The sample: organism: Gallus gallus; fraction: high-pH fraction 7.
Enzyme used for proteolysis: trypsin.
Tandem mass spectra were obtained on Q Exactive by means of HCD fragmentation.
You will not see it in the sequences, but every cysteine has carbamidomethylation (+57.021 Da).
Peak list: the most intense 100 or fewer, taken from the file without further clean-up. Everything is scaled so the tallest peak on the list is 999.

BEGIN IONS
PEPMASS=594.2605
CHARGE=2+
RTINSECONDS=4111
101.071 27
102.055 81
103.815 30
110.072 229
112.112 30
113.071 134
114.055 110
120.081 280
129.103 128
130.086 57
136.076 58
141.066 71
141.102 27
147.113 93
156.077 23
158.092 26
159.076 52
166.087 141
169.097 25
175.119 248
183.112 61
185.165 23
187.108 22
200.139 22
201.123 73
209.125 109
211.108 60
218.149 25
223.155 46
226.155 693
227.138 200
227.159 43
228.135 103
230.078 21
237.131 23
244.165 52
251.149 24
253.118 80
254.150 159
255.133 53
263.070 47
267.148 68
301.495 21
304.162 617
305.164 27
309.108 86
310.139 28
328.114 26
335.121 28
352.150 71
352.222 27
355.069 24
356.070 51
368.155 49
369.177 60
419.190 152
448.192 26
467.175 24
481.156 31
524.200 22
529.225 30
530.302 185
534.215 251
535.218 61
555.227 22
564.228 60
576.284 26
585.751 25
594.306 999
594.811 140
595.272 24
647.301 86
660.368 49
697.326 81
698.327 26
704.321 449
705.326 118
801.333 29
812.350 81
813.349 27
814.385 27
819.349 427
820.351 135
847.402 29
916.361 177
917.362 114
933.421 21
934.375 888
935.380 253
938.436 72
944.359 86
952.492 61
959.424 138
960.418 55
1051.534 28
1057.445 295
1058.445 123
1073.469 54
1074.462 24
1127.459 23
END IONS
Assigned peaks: 102.055 (imm(E)) | 113.071 (a1) | 141.066 (b1) | 158.092 (y1-NH3) | 175.119 (y1) | 226.155 (a2) | 227.159 (a2 M+1) | 254.150 (b2) | 304.162 (y2) | 305.164 (y2 M+1) | 352.150 (b3-NH3) | 369.177 (b3) | 419.190 (y3) | 467.175 (b4-NH3) | 524.200 (b5-NH3) | 534.215 (y4) | 535.218 (y4 M+1) | 585.751 (parent-NH3 2+) | 647.301 (y5) | 704.321 (y6) | 705.326 (y6 M+1) | 801.333 (y7-H2O) | 819.349 (y7) | 820.351 (y7 M+1) | 916.361 (y8-H2O) | 917.362 (y8-H2O M+1) | 934.375 (y8) | 935.380 (y8 M+1)
Sequence: (+26.02)-NLDDGIDDER
Est. probability: 0.55
Runners-up: (+26.02)-NLDDGLDDER, probability 0.20
Leucine and isoleucine cannot be told apart here.
Measured neutral mass: 1186.506 Da